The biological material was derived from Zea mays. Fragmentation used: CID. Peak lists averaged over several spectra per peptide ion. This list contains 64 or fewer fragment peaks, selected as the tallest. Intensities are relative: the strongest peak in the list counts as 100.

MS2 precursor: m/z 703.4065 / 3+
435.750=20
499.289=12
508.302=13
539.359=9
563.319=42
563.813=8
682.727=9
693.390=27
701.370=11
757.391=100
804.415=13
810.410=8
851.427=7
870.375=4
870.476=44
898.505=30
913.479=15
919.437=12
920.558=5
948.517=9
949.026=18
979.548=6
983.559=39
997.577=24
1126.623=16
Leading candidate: VLGLRPFDVQLIGGM[+15.9949]VLHK, 0.90
Formula: C97H162N26O24S | Calculated monoisotopic mass: 2107.1976 Da | Share of listed intensity explained: 72%
Ions assigned: 757.391 (y(7)+), 870.476 (y(8)+), 983.559 (y(9)+), 948.517 (y(17)++), 539.359 (b(5)+), 898.505 (b(8)+), 997.577 (b(9)+), 499.289 (b(9)++), 563.319 (b(10)++), 693.390 (y(7)-CH4SO+), 563.813 (b(10)++ iso1), 949.026 (y(17)++ iso1)